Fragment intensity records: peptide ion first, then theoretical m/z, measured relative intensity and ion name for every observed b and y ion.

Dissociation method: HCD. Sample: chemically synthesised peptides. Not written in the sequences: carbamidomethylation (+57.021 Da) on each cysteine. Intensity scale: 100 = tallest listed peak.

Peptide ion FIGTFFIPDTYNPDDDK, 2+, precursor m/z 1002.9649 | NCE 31
m/z:1179.480 height:100 assignment:y10
m/z:589.246 height:44 assignment:y5
m/z:703.289 height:19 assignment:y6
m/z:967.400 height:16 assignment:y8
m/z:1292.564 height:15 assignment:y11
m/z:261.160 height:14 assignment:b2
m/z:1439.633 height:12 assignment:y12
m/z:419.229 height:6 assignment:b4
m/z:566.297 height:6 assignment:b5
m/z:1586.701 height:6 assignment:y13
m/z:318.181 height:5 assignment:b3
m/z:866.353 height:5 assignment:y7
m/z:262.140 height:4 assignment:y2
m/z:377.167 height:4 assignment:y3
m/z:713.366 height:4 assignment:b6
m/z:1082.427 height:4 assignment:y9
m/z:1744.770 height:4 assignment:y15
m/z:590.244 height:3 assignment:y10++
m/z:646.786 height:2 assignment:y11++

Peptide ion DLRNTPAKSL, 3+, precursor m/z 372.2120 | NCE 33
m/z:499.262 height:100 assignment:b4
m/z:515.319 height:87 assignment:y5
m/z:258.163 height:77 assignment:y5++
m/z:347.229 height:74 assignment:y3
m/z:418.266 height:65 assignment:y4
m/z:385.219 height:52 assignment:b3
m/z:132.102 height:31 assignment:y1
m/z:219.134 height:27 assignment:y2
m/z:600.310 height:24 assignment:b5
m/z:229.118 height:13 assignment:b2
m/z:300.659 height:11 assignment:b5++
m/z:443.759 height:5 assignment:y8++
m/z:492.267 height:5 assignment:b9++
m/z:193.113 height:3 assignment:b3++
m/z:250.135 height:3 assignment:b4++
m/z:768.400 height:3 assignment:b7
m/z:448.751 height:2 assignment:b8++

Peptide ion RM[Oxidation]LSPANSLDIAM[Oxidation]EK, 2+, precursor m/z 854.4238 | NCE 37
m/z:1101.536 height:100 assignment:b10
m/z:147.113 height:61 assignment:y1
m/z:276.155 height:54 assignment:y2
m/z:423.191 height:49 assignment:y3
m/z:504.260 height:37 assignment:b4
m/z:494.228 height:34 assignment:y4
m/z:551.271 height:29 assignment:b10++
m/z:607.312 height:29 assignment:y5
m/z:786.393 height:22 assignment:b7
m/z:672.350 height:20 assignment:b6
m/z:873.425 height:20 assignment:b8
m/z:437.216 height:17 assignment:b8++
m/z:986.509 height:12 assignment:b9
m/z:1214.620 height:12 assignment:b11
m/z:1285.657 height:10 assignment:b12
m/z:417.228 height:5 assignment:b3
m/z:1204.588 height:5 assignment:y11
m/z:393.700 height:2 assignment:b7++